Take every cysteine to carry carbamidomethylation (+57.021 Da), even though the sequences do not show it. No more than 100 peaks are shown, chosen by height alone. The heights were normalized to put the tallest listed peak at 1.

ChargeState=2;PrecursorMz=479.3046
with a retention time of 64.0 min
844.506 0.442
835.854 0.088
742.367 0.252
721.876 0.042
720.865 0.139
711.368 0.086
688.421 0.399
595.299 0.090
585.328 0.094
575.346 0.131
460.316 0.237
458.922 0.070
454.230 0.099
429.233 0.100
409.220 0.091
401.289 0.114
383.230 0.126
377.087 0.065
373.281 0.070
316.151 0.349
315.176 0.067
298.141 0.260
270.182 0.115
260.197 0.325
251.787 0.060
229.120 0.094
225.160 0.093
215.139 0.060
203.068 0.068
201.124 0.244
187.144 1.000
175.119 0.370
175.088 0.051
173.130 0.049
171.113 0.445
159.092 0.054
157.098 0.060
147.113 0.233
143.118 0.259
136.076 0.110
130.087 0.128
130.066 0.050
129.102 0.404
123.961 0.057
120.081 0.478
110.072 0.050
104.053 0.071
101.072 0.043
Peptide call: IGVLDSLLK
P(correct): 99%
Formula: C44H80N10O13; Monoisotopic mass: 956.5906 Da; Bonds covered: 8 of 8; Observed mass: 956.595 Da; Residues the ladder does not order: none
Fragment matches: 129.102: y1-H2O; 130.087: y1-NH3; 143.118: a2; 147.113: y1; 171.113: b2; 260.197: y2; 270.182: b3; 298.141: internal LDS-H2O; 316.151: internal LDS; 373.281: y3; 429.233: internal LDSL; 460.316: y4; 575.346: y5; 585.328: b6; 688.421: y6; 844.506: y8

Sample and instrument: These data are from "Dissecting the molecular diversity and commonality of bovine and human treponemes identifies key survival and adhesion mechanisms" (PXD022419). Recorded for this sample: material: cell pellet. The digestion used trypsin. Acquired on Q Exactive.